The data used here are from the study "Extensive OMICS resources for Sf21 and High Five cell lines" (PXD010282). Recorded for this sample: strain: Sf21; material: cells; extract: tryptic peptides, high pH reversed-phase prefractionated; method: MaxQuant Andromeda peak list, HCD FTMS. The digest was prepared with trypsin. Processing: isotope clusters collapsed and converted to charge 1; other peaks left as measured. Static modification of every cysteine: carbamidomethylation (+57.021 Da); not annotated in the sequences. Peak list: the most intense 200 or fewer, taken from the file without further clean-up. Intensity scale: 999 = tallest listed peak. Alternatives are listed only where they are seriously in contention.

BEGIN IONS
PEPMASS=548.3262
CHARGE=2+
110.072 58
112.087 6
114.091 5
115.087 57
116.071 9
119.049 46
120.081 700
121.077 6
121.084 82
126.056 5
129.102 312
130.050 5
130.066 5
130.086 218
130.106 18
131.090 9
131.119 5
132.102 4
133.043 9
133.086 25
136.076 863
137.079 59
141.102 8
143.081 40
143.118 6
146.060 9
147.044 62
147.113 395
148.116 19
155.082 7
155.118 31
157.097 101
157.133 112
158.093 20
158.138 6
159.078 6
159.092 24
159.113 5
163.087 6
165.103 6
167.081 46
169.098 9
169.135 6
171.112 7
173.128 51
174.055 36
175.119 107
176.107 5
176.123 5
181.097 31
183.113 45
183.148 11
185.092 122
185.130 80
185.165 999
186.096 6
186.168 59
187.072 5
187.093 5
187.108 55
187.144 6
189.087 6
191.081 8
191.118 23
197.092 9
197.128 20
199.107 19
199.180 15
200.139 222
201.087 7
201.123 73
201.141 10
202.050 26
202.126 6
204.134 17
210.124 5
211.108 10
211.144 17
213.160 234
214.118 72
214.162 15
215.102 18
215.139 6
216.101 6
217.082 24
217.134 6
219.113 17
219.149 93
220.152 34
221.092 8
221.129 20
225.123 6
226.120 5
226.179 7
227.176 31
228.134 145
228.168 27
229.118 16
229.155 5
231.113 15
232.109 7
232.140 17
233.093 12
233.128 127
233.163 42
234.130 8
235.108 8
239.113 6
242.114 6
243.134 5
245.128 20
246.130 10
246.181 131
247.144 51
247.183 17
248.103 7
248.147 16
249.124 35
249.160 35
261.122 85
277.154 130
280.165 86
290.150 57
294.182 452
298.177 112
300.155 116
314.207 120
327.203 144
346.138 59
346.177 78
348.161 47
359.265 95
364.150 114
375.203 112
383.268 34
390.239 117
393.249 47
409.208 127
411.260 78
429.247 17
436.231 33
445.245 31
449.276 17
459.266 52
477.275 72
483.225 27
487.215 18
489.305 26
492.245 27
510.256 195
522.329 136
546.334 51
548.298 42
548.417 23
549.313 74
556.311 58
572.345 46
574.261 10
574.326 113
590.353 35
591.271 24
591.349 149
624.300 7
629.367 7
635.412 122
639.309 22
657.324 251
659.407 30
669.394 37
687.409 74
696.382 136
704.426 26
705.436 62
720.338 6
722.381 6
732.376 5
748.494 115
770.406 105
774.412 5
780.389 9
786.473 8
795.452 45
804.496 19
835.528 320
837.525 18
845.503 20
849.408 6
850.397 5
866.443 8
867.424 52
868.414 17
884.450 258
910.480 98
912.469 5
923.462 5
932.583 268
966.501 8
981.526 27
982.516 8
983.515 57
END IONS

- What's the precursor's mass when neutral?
  Using (m/z − 1.00728) × 2, the mass is 1094.638 Da.

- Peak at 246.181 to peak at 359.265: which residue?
  Delta = 113.084; match: leucine or isoleucine (L/I) (residue mass 113.084).

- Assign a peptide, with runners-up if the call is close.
  * YPSLLYLVK, 99%

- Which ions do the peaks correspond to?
  y1 147.11
y2 246.18
y3 359.27
y4 522.33
y5 635.41
y6 748.49
y7 835.53
y8 932.58
b2 261.12
b5 574.33
y1-H2O 129.10
y1-NH3 130.09
y2-NH3 229.16
b5-H2O 556.31
a2 233.13
internal-PSL-H2O 280.17
internal-PSL 298.18
internal-SLL 314.21
internal-LLY 390.24
internal-PSLL 411.26
internal-LYLV 489.31
internal-PSLLYL 687.41
imm Y 136.08
y1-NH3 13C 131.09
imm Y 13C 137.08
y1 13C 148.12
a2 13C 234.13
y2 13C 247.18

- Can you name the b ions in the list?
  b2 and b5.

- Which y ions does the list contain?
  y1, y2, y3, y4, y5, y6, y7 and y8.

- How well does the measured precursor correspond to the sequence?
  The calculated value is m/z 548.3261, and the resulting error is +0.2 ppm.

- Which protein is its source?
  Golgi-specific brefeldin A-resistance guanine nucleotide exchange factor 1 (LOC118272124, A0A9R0DMM1, Spodoptera frugiperda), residues 444 to 452 (shared; other genes: 2).